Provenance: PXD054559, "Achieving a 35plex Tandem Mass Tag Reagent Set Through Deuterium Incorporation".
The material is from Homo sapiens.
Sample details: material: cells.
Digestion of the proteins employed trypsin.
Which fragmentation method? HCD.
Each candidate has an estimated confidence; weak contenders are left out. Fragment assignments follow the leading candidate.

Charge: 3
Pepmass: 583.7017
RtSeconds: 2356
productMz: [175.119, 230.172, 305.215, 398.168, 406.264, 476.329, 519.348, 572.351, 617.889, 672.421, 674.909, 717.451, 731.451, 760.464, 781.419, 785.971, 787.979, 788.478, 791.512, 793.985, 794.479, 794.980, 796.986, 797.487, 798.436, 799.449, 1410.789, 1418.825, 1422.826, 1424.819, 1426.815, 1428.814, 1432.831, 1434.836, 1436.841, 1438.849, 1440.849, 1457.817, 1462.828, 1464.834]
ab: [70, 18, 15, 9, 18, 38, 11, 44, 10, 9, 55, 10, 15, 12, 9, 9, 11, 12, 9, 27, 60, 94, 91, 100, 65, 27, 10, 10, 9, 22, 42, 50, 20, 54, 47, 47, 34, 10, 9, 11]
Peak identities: y1 = 175.119; whole tag = 305.215; internal-PEGN = 398.168; b1 = 406.264; b3(2+) = 476.329; b2 = 519.348; y5 = 572.351; b6(2+) = 617.889; y9(2+) = 672.421; b7(2+) = 674.909; b8(2+) = 731.451; y7-17 = 781.419
Putative IDs:
  (+304.21)-TLK(+304.21)PEGNILR [near certain]
Modifications: a TMTpro tag on the N-terminus and a TMTpro tag on K3 | Formula: C66[13C]14H139N17[15N]4O21 | Monoisotopic mass: 1748.0805 Da | Error: +1.6 ppm | Bond coverage: 8 of 9 | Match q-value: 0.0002 | Protein: Ribosome biogenesis protein NOP53 (NOP53, Q9NZM5) | Residues: 430-439 | Taxon: Homo sapiens | Neutral mass: 1748.083 Da | Residues whose order the peaks leave open: P4-E5